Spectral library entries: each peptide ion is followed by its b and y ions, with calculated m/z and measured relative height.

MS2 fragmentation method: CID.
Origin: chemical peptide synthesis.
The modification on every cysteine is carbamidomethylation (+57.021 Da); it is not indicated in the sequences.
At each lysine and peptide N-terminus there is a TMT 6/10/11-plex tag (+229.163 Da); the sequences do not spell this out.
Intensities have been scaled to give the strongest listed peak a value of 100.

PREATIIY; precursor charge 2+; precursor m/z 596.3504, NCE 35
182.081	2	y1
295.165	5	y2
392.729	7	b5^2
433.243	3	y7^2
449.271	43	b6^2
483.324	5	b2
505.813	100	b7^2
580.334	1	y5
612.367	1	b3
683.404	1	b4
784.451	5	b5
897.536	34	b6
1010.620	9	b7

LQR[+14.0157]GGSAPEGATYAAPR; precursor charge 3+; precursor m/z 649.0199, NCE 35
272.172	7	y2
321.218	8	b3^2
343.209	16	y3
349.729	2	b4^2
378.240	5	b5^2
403.711	1	y8^2
414.246	19	y4
421.756	27	b6^2
457.274	31	b7^2
471.313	10	b2
505.801	8	b8^2
516.759	48	y10^2
552.278	3	y11^2
570.322	70	b9^2
577.309	27	y5
598.833	33	b10^2
624.304	8	y13^2
634.351	69	b11^2
641.430	3	b3
652.815	1	y14^2
678.357	40	y6
684.875	46	b12^2
737.873	4	y15^2
749.394	16	y7
755.473	2	b5
766.407	44	b13^2
801.903	100	y16^2
806.416	99	y8
837.444	57	b15^2
842.505	4	b6
885.970	22	b16^2
913.542	34	b7
935.458	26	y9
1032.511	71	y10
1103.548	7	y11
1139.637	2	b9
1190.580	1	y12
1196.658	2	b10
1247.601	3	y13
1267.696	4	b11
1304.623	6	y14
1368.743	1	b12

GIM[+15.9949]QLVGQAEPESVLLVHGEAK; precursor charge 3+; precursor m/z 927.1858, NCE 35
376.276	23	y1
385.722	23	y5^2
400.276	6	b2
435.256	6	y6^2
447.313	23	y2
547.311	6	b3
548.340	6	y8^2
576.355	11	y3
597.874	3	y9^2
633.377	83	y4
641.390	6	y10^2
675.370	11	b4
705.911	9	y11^2
754.438	49	y12^2
770.436	100	y5
788.454	20	b5
818.959	9	y13^2
854.478	9	y14^2
869.504	46	y6
887.522	37	b6
944.544	14	b7
947.018	11	y16^2
982.588	26	y7
996.552	11	y17^2
1053.094	6	y18^2
1072.602	14	b8
1074.090	26	b18^2
1095.672	17	y8
1117.123	6	y19^2
1143.639	14	b9
1167.122	23	b20^2
1194.741	6	y9
1202.641	17	b21^2
1247.183	3	y21^2
1272.682	94	b10
1281.773	9	y10
1498.777	3	b12
1507.868	11	y12
1684.878	3	b14
1911.046	3	b16

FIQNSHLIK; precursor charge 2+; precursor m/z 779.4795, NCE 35
376.276	100	y1
377.239	54	b1
413.771	2	y5^2
470.793	4	y6^2
478.761	11	b6^2
489.360	77	y2
490.323	48	b2
534.822	2	y7^2
535.303	7	b7^2
591.364	23	y8^2
602.444	48	y3
618.381	38	b3
732.424	36	b4
739.503	48	y4
819.456	30	b5
826.535	29	y5
940.578	39	y6
956.515	46	b6
1068.636	36	y7
1069.599	75	b7
1181.720	43	y8
1182.683	93	b8

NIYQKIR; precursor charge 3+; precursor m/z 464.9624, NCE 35
175.119	23	y1
288.203	6	y2
323.234	3	y3^2
344.213	6	b1
387.263	3	y4^2
457.297	31	b2
468.795	2	y5^2
525.337	17	y6^2
553.342	98	b5^2
609.884	86	b6^2
620.361	100	b3
748.419	2	b4
773.519	3	y4

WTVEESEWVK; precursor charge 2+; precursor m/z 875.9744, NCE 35
376.276	88	y1
416.250	52	b1
475.344	41	y2
503.774	1	y6^2
517.297	43	b2
616.366	40	b3
617.829	11	y8^2
661.423	90	y3
745.408	100	b4
790.466	23	y4
877.498	3	y5
961.483	27	b6
1006.541	58	y6
1090.525	77	b7
1135.583	69	y7
1234.652	42	y8
1276.605	48	b8
1335.699	76	y9
1375.673	50	b9

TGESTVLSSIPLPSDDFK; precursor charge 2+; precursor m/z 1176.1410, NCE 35
376.276	2	y1
517.282	4	b3
523.344	26	y2
604.314	3	b4
638.371	14	y3
705.362	8	b5
753.398	3	y4
804.430	22	b6
840.430	1	y5
917.514	23	b7
918.004	6	y15^2
937.483	40	y6
982.525	1	y16^2
1004.546	19	b8
1050.567	3	y7
1091.578	17	b9
1147.620	100	y8
1204.662	21	b10
1260.704	12	y9
1301.715	2	b11
1347.736	10	y10
1414.799	23	b12
1434.768	21	y11
1547.852	14	y12
1646.920	3	y13
1713.911	8	b15
1747.968	2	y14
1828.938	13	b16
1835.000	3	y15
1976.006	2	b17

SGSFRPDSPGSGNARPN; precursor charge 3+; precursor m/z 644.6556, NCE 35
230.114	3	y2
374.224	1	b2
382.716	14	b5^2
431.243	1	b6^2
435.215	2	y9^2
461.256	4	b3
488.756	100	b7^2
532.272	10	b8^2
580.799	2	b9^2
608.324	3	b4
609.309	5	b10^2
628.316	5	y6
652.825	2	b11^2
681.336	2	b12^2
715.348	1	y7
738.357	9	b13^2
764.425	1	b5
772.370	3	y8
773.876	5	b14^2
808.382	2	y16^2
851.927	11	b15^2
869.422	9	y9
956.454	27	y10
976.505	1	b7
1168.534	2	y12

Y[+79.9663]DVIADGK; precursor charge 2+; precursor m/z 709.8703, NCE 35
376.276	4	y1
433.297	100	y2
473.200	4	b1
548.324	10	y3
588.227	40	b2
619.361	20	y4
687.295	21	b3
732.445	12	y5
800.379	19	b4
831.514	27	y6
871.416	10	b5
946.541	4	y7
986.443	96	b6
1043.465	3	b7